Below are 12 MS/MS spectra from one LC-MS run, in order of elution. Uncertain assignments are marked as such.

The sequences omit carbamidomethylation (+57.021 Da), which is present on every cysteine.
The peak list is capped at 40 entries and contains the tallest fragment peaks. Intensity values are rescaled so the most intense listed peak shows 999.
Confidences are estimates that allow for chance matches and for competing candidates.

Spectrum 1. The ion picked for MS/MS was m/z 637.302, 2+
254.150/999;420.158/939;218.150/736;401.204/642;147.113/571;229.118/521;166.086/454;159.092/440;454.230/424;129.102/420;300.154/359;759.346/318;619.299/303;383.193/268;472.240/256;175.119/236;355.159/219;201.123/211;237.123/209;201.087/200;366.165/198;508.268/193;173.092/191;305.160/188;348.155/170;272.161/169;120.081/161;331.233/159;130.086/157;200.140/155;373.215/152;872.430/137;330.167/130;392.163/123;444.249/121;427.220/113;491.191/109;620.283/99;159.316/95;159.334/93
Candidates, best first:
1. VDWLTENMHK with an M+1 precursor: 55%
Peak assignments: [(129.10, "y1-H2O"), (130.09, "y1-NH3"), (147.11, "y1"), (159.09, "imm(W)"), (759.35, "y6"), (872.43, "y7")]

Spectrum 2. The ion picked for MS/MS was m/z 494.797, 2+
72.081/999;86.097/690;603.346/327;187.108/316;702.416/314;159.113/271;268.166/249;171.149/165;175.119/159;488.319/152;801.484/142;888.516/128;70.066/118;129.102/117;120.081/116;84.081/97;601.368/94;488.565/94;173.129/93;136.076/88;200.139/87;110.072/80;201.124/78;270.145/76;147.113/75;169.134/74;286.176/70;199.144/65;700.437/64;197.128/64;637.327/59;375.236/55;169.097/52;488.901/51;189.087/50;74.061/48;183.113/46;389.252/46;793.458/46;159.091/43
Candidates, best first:
1. STVVALLER with an M+1 precursor: 75%
2. VSVDQAIKK with an M+1 precursor: 10%
Peak assignments (best match): [(72.08, "imm(V)"), (74.06, "imm(T)"), (86.10, "imm(L/I)"), (175.12, "y1"), (189.09, "b2"), (270.15, "b3-H2O"), (601.37, "y5"), (700.44, "y6")]

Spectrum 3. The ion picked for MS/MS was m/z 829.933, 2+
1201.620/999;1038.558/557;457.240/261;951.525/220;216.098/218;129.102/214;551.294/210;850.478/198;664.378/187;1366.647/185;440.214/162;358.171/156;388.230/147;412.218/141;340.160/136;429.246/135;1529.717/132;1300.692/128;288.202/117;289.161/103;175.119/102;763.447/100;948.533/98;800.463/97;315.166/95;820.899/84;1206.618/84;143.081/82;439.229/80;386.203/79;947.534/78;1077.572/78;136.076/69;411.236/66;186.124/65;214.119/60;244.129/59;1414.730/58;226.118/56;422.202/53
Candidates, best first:
1. AATNVYSTSVLYVNR with an M+1 precursor: 99%
Backbone bonds with an ion: 13 of 14
Order not fixed by the main ion series: none
Peak assignments: [(136.08, "imm(Y)"), (143.08, "b2"), (175.12, "y1"), (186.12, "internal NV-CO"), (214.12, "internal NV"), (216.10, "internal TN"), (226.12, "b3-H2O"), (244.13, "b3"), (289.16, "y2"), (315.17, "internal TNV"), (340.16, "b4-H2O"), (358.17, "b4"), (386.20, "internal ATNV"), (388.23, "y3"), (429.25, "a5"), (439.23, "b5-H2O"), (440.21, "b5-NH3"), (457.24, "b5"), (551.29, "y4"), (664.38, "y5"), (763.45, "y6"), (850.48, "y7"), (951.53, "y8"), (1038.56, "y9"), (1201.62, "y10"), (1300.69, "y11"), (1414.73, "y12")]

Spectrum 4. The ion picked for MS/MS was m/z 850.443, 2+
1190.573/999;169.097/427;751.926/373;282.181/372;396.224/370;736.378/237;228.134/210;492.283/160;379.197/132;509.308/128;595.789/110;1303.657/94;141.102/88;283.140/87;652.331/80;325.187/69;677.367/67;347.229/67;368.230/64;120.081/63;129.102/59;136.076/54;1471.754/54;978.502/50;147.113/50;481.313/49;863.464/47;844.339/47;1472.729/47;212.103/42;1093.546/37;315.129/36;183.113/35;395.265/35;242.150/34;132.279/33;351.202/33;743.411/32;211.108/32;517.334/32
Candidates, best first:
1. LNPALPDDSVCGISIK with an M+1 precursor: 99%
Backbone bonds with an ion: 9 of 15
Order not fixed by the main ion series: L1-N2, P6-D8, S9-V10, G12-I13, S14-I15
Peak assignments: [(129.10, "y1-H2O"), (141.10, "internal PA-CO"), (147.11, "y1"), (169.10, "internal PA"), (211.11, "b2-NH3"), (212.10, "internal NP"), (228.13, "b2"), (282.18, "internal PAL"), (283.14, "internal NPA"), (325.19, "b3"), (347.23, "y3"), (368.23, "a4"), (379.20, "b4-NH3"), (396.22, "b4"), (481.31, "a5"), (492.28, "b5-NH3"), (509.31, "b5"), (517.33, "y5"), (595.79, "y11 2+"), (652.33, "y12 2+"), (677.37, "y6"), (736.38, "y14 2+"), (863.46, "y8"), (1190.57, "y11"), (1303.66, "y12"), (1471.75, "y14")]

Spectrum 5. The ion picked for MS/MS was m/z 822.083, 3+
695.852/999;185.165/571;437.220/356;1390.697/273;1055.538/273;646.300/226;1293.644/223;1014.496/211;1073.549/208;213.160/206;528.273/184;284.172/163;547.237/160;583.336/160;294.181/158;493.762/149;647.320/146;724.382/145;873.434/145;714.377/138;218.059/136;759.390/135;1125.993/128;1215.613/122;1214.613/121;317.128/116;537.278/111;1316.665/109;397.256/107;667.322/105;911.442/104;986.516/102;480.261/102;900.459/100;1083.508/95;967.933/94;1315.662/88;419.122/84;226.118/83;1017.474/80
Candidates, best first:
1. SNHAHVLNLSPPLNMNPFWFK with an M+1 precursor: 99%
Backbone bonds with an ion: 11 of 20
Order not fixed by the main ion series: S1-H5, P12-L13, N14-N16, P17-F18, F20-K21
Peak assignments: [(185.17, "internal VL-CO"), (213.16, "internal VL"), (294.18, "y2"), (437.22, "b8 2+"), (480.26, "y3"), (493.76, "b9 2+"), (528.27, "b10-H2O 2+"), (537.28, "b10 2+"), (547.24, "b5"), (646.30, "b6"), (647.32, "y10 2+"), (667.32, "internal PPLNMN"), (695.85, "y11 2+"), (724.38, "y5"), (759.39, "b7"), (873.43, "b8"), (986.52, "b9"), (1055.54, "b10-H2O"), (1073.55, "b10"), (1083.51, "y8"), (1293.64, "y10"), (1390.70, "y11")]

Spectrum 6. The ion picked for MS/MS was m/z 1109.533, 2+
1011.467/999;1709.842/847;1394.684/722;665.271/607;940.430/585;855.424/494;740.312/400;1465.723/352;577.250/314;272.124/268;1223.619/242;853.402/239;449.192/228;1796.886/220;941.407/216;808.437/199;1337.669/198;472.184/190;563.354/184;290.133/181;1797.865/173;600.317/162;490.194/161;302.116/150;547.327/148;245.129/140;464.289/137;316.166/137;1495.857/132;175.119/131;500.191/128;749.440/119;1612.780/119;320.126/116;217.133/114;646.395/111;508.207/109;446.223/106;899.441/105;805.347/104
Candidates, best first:
1. TSTMSPFAGNLVASLYQCNR with an M+1 precursor: 90%
Backbone bonds with an ion: 15 of 19
Order not fixed by the main ion series: T1-T3, L11-V12, C18-N19
Peak assignments: [(175.12, "y1"), (217.13, "internal PF-CO"), (245.13, "internal PF"), (272.12, "b3-H2O"), (290.13, "b3"), (302.12, "internal STM-H2O"), (316.17, "internal PFA"), (320.13, "internal STM"), (449.19, "y3"), (490.19, "b5-H2O"), (508.21, "b5"), (577.25, "y4"), (600.32, "internal PFAGNL"), (740.31, "y5"), (805.35, "b8-H2O"), (853.40, "y6"), (855.42, "y15 2+"), (940.43, "y7"), (1011.47, "y8"), (1223.62, "y10"), (1337.67, "y11"), (1394.68, "y12"), (1465.72, "y13"), (1612.78, "y14"), (1709.84, "y15"), (1796.89, "y16")]

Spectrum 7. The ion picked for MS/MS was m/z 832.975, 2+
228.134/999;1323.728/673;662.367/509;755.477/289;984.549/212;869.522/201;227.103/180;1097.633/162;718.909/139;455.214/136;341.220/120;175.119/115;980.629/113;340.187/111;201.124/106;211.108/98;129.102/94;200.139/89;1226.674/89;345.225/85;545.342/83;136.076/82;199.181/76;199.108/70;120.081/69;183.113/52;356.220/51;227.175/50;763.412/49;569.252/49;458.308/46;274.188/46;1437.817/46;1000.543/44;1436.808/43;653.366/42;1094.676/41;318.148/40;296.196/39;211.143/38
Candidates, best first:
1. INLPELDNPLSLAVR with an M+1 precursor: 99%
Backbone bonds with an ion: 12 of 14
Order not fixed by the main ion series: I1-N2, P9-L10
Peak assignments: [(175.12, "y1"), (183.11, "internal LS-H2O"), (199.11, "internal PE-CO"), (200.14, "a2"), (201.12, "internal LS"), (211.11, "b2-NH3"), (211.14, "internal LP"), (227.10, "internal PE"), (228.13, "b2"), (274.19, "y2"), (340.19, "internal LPE"), (341.22, "b3"), (345.23, "y3"), (455.21, "internal PELD"), (458.31, "y4"), (545.34, "y5"), (653.37, "y12-H2O 2+"), (662.37, "y12 2+"), (718.91, "y13 2+"), (755.48, "y7"), (869.52, "y8"), (984.55, "y9"), (1097.63, "y10"), (1226.67, "y11"), (1323.73, "y12"), (1436.81, "y13"), (1437.82, "y13 iso1")]

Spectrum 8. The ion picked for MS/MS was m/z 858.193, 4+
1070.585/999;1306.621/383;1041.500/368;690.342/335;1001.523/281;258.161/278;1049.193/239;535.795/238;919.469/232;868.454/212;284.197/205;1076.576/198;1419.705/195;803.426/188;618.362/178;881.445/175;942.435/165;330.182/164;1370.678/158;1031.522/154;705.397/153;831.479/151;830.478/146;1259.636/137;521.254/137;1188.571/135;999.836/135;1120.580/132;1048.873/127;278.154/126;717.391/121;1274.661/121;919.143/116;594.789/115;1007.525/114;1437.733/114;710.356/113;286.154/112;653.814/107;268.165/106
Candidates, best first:
1. IGLFNQITLEHCPGLTTLLGEDEKIDELMK with an M+2 precursor: 75%
2. IGLFN[Deamidated]QITLEHCPGLTTLLGEDEKIDELMK with an M+1 precursor: 10%
Peak assignments (best match): [(268.17, "internal PGL"), (278.15, "y2"), (284.20, "b3"), (653.81, "y11 2+"), (710.36, "y12 2+"), (881.45, "y23 3+"), (919.14, "y24 3+"), (919.47, "y24 3+ iso1"), (999.84, "y26 3+"), (1001.52, "y18 2+"), (1306.62, "y11"), (1419.71, "y12")]

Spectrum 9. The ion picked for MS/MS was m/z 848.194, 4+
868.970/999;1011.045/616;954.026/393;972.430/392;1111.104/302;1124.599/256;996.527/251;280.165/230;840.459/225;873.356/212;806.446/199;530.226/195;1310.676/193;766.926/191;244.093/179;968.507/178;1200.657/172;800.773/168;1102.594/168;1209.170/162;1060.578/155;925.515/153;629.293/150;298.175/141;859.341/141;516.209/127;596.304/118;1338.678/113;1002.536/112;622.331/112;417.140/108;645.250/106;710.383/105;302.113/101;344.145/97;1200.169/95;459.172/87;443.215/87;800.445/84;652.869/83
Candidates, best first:
1. IDWDVEDVPVTVNGLGFIDRPLAATVSNTFK with an M+1 precursor: 98%
Backbone bonds with an ion: 15 of 30
Order not fixed by the main ion series: I1-D4, E6-D7, P9-V10, R20-V26, S27-K31
Peak assignments: [(280.17, "internal PVT-H2O"), (298.18, "internal PVT"), (302.11, "internal DW"), (344.15, "internal DVE"), (417.14, "internal DWD"), (443.22, "internal VEDV"), (459.17, "internal DVED"), (516.21, "internal DWDV"), (530.23, "b4"), (596.30, "y5"), (629.29, "b5"), (652.87, "y12 2+"), (710.38, "y13 2+"), (766.93, "y14 2+"), (806.45, "y23 3+"), (840.46, "y15 2+"), (868.97, "y16 2+"), (873.36, "b7"), (925.52, "y17 2+"), (954.03, "y18 2+"), (972.43, "b8"), (1002.54, "y19-NH3 2+"), (1011.05, "y19 2+"), (1060.58, "y20 2+"), (1102.59, "y21-NH3 2+"), (1111.10, "y21 2+"), (1200.17, "y23-H2O 2+"), (1200.66, "y23-NH3 2+"), (1209.17, "y23 2+"), (1338.68, "b25-H2O 2+")]

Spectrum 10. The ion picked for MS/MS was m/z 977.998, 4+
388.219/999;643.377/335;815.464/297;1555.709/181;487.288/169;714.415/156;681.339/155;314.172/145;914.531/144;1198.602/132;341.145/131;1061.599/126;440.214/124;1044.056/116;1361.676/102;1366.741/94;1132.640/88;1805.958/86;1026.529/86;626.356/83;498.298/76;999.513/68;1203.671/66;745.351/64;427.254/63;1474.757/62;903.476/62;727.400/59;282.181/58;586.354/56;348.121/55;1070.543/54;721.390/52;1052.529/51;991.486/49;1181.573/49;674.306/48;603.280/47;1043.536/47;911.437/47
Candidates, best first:
1. LEALAQTSGQAQYIMDTPALPNEVYAAFVTAGVVPGSK with an M+1 precursor: 99%
Backbone bonds with an ion: 23 of 37
Order not fixed by the main ion series: L1-A3, S8-Q10, M15-T17, P18-L20, P21-V24, P35-K38
Peak assignments: [(282.18, "internal PAL"), (314.17, "b3"), (341.15, "internal PNE"), (348.12, "internal MDT"), (388.22, "y4"), (427.25, "b4"), (440.21, "internal PNEV"), (487.29, "y5"), (498.30, "b5"), (586.35, "y6"), (603.28, "internal PNEVY"), (626.36, "b6"), (643.38, "y7"), (714.42, "y8"), (727.40, "b7"), (815.46, "y9"), (903.48, "y18 2+"), (914.53, "y10"), (999.51, "b10"), (1044.06, "y21 2+"), (1052.53, "b11-H2O"), (1061.60, "y11"), (1070.54, "b11"), (1132.64, "y12"), (1181.57, "b12-NH3"), (1198.60, "b12"), (1203.67, "y13"), (1361.68, "b13"), (1366.74, "y14"), (1474.76, "b14"), (1805.96, "y18")]

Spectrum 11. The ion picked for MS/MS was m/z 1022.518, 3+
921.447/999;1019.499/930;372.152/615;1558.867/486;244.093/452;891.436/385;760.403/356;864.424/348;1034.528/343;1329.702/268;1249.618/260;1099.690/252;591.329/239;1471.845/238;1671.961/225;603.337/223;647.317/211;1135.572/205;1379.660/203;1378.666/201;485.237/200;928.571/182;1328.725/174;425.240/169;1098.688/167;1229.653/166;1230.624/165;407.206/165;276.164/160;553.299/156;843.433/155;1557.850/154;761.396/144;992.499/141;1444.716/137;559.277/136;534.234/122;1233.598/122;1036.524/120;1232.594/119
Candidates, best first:
1. DRFDILMQPLVDQLENTLGGTDALMTR with an M+3 precursor: 95%
Backbone bonds with an ion: 17 of 26
Order not fixed by the main ion series: D1-D4, P9-L10, D12-L14, G20-D22, A23-L24
Peak assignments: [(244.09, "internal DQ"), (276.16, "y2"), (407.21, "y3"), (425.24, "internal PLVD"), (485.24, "internal QLEN"), (534.23, "b4"), (553.30, "internal PLVDQ"), (559.28, "y11-H2O 2+"), (591.33, "y5"), (647.32, "b5"), (760.40, "b6"), (864.42, "y8"), (891.44, "b7"), (921.45, "y9"), (1019.50, "b8"), (1034.53, "y10"), (1135.57, "y11"), (1229.65, "b10"), (1232.59, "y12-NH3"), (1233.60, "y12-NH3 iso1"), (1249.62, "y12"), (1328.73, "b11"), (1378.67, "y13"), (1379.66, "y13 iso1"), (1444.72, "b26 2+")]

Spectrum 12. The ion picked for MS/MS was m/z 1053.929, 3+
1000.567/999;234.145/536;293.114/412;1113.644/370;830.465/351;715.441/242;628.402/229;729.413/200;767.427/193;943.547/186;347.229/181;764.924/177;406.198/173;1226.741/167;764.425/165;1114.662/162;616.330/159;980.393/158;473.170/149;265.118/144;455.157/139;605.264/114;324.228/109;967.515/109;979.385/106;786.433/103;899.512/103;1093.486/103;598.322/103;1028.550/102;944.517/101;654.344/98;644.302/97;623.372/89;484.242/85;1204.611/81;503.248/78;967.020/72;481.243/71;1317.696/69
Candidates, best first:
1. EYLPILGLESFSIAATNLLLGLDSPALISK with an M+1 precursor: 98%
Backbone bonds with an ion: 17 of 29
Order not fixed by the main ion series: E1-Y2, S10-L18, P25-L27, S29-K30
Peak assignments: [(234.15, "y2"), (265.12, "a2"), (293.11, "b2"), (324.23, "internal LPI"), (347.23, "y3"), (406.20, "b3"), (503.25, "b4"), (598.32, "b5-H2O"), (616.33, "b5"), (623.37, "internal PILGLE"), (628.40, "y6"), (715.44, "y7"), (729.41, "b6"), (786.43, "b7"), (830.47, "y8"), (899.51, "b8"), (943.55, "y9"), (1000.57, "y10"), (1028.55, "b9"), (1113.64, "y11"), (1226.74, "y12")]

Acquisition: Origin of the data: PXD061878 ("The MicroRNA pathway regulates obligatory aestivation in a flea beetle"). The sample derives from Psylliodes chrysocephalus. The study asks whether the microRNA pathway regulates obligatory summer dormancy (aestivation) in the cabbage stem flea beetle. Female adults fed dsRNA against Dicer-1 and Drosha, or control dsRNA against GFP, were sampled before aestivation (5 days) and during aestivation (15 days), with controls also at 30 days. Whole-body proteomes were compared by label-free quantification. Sample details: material: whole body, adult females (pool of 4). The protease used was trypsin. Instrument: Q Exactive; fragmentation: HCD.